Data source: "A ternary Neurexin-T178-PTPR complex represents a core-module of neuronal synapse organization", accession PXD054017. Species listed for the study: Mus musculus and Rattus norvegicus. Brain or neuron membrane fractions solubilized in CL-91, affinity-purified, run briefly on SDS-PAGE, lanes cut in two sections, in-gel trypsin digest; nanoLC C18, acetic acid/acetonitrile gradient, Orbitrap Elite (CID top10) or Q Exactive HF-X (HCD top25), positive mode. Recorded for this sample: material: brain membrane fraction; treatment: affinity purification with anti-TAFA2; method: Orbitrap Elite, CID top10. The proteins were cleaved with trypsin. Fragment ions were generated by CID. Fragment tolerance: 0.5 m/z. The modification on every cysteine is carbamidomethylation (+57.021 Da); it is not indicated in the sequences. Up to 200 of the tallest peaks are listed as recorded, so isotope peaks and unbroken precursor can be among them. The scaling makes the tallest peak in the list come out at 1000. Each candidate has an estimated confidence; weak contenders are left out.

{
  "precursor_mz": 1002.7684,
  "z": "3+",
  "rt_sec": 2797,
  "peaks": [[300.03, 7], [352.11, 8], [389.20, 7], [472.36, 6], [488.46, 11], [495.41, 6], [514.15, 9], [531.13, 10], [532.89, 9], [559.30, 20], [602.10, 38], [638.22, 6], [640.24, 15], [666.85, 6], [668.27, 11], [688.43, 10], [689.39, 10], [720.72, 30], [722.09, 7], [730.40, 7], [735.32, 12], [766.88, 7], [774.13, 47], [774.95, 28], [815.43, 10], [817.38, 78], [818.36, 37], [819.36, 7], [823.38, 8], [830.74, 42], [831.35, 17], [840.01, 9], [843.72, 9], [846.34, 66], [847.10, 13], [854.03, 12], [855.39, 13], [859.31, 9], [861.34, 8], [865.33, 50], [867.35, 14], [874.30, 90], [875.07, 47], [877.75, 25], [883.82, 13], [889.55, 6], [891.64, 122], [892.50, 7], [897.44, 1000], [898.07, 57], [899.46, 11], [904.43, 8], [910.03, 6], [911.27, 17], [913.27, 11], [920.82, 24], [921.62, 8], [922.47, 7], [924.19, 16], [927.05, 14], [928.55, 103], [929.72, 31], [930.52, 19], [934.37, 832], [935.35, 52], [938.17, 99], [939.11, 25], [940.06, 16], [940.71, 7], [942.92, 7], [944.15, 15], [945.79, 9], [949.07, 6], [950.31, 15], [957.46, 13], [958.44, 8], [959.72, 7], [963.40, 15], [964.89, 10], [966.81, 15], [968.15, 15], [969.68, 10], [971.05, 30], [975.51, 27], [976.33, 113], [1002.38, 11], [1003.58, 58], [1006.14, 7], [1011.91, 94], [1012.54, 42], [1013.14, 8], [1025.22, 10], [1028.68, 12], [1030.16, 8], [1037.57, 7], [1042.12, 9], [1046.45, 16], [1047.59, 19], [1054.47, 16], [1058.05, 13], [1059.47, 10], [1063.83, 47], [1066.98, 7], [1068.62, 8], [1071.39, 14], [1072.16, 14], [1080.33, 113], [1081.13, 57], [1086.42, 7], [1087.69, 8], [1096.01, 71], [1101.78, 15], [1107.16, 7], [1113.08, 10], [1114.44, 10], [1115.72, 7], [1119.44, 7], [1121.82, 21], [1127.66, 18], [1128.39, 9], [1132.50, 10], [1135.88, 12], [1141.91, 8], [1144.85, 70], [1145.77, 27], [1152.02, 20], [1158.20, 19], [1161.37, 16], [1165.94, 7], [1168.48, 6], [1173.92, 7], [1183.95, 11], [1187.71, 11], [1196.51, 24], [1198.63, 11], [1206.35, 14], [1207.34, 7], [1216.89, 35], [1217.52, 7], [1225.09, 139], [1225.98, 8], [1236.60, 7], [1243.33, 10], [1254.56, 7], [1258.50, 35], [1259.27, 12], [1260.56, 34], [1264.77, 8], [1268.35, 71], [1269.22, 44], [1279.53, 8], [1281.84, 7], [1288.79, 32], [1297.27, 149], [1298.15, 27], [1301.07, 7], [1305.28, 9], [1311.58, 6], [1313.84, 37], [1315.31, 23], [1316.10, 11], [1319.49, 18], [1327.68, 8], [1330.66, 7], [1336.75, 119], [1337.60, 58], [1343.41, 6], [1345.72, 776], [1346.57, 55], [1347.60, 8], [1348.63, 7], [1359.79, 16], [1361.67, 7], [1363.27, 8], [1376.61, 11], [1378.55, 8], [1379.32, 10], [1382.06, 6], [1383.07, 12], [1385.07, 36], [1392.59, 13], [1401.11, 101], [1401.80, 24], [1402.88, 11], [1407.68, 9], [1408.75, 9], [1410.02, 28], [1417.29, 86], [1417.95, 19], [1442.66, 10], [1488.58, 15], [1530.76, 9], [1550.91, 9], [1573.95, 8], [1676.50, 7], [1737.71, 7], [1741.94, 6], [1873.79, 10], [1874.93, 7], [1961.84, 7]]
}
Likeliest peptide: [Acetyl]-M[Oxidation]QPGSCEHFQSLSQERNDEEAVVDR
ID confidence: fairly high, 95%
Molecular formula: C121H188N38O48S2
Theoretical neutral mass: 3005.2880 Da
Precursor mass error: -1.5 ppm
Matched intensity: 26%
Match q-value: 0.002
Order taken from the database: M1-Q2, P3-G4, S5-C6, L12-D18, E19-R25
Ion assignments:
y7+	817.38
y7+ M+1	818.36
y14++	830.74
y15++	874.30
y23+++	897.44
y16++	938.17
y17++	1011.91
y18++	1080.33
y19++	1144.85
b10+	1260.56
y21++	1268.35
y24-NH3++	1401.11